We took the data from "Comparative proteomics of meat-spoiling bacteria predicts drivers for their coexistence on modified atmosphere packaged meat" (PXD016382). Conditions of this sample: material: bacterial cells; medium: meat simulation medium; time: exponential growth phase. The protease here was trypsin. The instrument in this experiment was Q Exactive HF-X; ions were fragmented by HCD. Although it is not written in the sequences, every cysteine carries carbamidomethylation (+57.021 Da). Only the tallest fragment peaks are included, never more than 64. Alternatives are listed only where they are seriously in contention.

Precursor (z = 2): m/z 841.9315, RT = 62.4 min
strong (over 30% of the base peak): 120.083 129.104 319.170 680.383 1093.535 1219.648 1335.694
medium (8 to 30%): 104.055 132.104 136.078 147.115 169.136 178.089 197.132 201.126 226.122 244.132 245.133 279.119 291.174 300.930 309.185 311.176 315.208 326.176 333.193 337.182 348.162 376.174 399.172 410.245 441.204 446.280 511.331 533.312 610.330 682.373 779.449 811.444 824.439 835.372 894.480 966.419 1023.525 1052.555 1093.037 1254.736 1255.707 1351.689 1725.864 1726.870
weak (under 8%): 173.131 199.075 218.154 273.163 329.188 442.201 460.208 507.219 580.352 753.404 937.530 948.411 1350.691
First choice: SLM[Oxidation]PWDIAAGYIMAK, probability 0.90
Monoisotopic mass: 1681.8208 Da
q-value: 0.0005
Order taken from the database: S1-L2, P4-W5, G10-M13
Ions assigned:
104.055: imm(M)
129.104: y1-H2O
136.078: imm(Y)
147.115: y1
173.131: a2
201.126: b2
218.154: y2
348.162: b3
682.373: y6
753.404: y7
824.439: y8
937.530: y9
1052.555: y10
1335.694: y12